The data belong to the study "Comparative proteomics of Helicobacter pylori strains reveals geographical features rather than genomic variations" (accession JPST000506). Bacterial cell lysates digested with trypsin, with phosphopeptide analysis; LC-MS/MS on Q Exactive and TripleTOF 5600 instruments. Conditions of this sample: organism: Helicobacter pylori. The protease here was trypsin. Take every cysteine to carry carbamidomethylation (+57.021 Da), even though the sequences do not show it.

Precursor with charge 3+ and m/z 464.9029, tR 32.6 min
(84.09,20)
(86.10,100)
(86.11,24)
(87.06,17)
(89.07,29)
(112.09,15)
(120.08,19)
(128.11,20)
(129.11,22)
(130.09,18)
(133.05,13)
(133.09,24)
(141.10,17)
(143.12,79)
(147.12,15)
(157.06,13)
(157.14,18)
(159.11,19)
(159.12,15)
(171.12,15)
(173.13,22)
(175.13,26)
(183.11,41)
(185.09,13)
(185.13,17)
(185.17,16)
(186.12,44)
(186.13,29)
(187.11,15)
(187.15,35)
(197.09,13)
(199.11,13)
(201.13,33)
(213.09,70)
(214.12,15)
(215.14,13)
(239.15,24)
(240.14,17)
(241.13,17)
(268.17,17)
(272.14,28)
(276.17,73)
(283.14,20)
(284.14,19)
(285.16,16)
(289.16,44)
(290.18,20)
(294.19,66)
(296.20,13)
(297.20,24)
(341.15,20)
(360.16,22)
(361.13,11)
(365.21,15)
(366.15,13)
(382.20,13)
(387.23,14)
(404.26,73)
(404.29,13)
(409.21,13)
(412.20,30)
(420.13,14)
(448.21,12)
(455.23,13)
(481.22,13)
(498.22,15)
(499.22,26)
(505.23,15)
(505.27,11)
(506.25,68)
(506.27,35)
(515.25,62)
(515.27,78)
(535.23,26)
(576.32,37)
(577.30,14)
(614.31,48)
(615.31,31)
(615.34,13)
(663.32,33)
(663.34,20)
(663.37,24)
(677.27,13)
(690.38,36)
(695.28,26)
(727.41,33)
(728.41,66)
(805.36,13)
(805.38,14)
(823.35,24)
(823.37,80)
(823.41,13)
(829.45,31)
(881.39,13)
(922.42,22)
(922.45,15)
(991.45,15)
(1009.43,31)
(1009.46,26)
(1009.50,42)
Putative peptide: GLNVSVCSGDTRK
Match probability: 0.90
Alternative assignments: none
Modified residues: only the fixed ones
Elemental formula: C55H97N19O21S
Explained intensity: 14%
Bonds covered: 7 of 12
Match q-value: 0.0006
Precursor neutral mass: 1391.687 Da
Fragment ions: 823.37: y7, 404.26: y3, 576.32: y5, 412.20: y7 2+, 1009.46: y9, 663.34: y6, 130.09: y1-NH3, 285.16: b3, 991.45: y9-H2O, 505.23: y9 2+, 922.45: y8, 387.23: y3-NH3, 805.36: y7-H2O